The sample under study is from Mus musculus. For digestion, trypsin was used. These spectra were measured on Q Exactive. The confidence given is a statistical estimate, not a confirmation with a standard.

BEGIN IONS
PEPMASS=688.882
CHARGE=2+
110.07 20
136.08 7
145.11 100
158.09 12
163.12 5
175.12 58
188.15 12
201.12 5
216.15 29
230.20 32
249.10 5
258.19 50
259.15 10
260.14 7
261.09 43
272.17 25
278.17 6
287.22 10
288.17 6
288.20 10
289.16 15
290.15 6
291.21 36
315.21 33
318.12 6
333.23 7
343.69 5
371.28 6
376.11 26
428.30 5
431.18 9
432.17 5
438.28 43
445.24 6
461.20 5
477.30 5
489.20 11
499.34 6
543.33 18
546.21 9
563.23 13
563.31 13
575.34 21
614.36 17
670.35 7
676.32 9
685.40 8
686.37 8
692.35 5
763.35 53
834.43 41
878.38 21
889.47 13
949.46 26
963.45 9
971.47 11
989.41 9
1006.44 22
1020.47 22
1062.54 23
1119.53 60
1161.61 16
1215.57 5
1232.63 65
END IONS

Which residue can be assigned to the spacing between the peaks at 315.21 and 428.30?
Difference 113.09, in line with leucine or isoleucine (L/I) (residue mass 113.08).

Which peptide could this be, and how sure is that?
1. [iTRAQ4plex]-AVIDAAETSSLR (secure, 99%)

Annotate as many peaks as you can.
145.11,cleaved tag
158.09,y1-NH3
175.12,y1
188.15,a1
216.15,b1
287.22,a2
288.20,y2
315.21,b2
428.30,b3
445.24,y4-NH3
543.33,b4
563.31,y5
614.36,b5
685.40,b6
692.35,y6
834.43,y8
949.46,y9
1062.54,y10
1161.61,y11

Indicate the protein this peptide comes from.
E3 ubiquitin/ISG15 ligase TRIM25 (Trim25, Q61510), residues 249 to 260.

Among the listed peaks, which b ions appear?
b1, b2, b3, b4, b5 and b6.

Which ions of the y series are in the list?
y1, y2, y5, y6, y8, y9, y10 and y11.

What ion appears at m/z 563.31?
m/z 563.31 represents y5, namely the last 5 residues (TSSLR), charge 1+.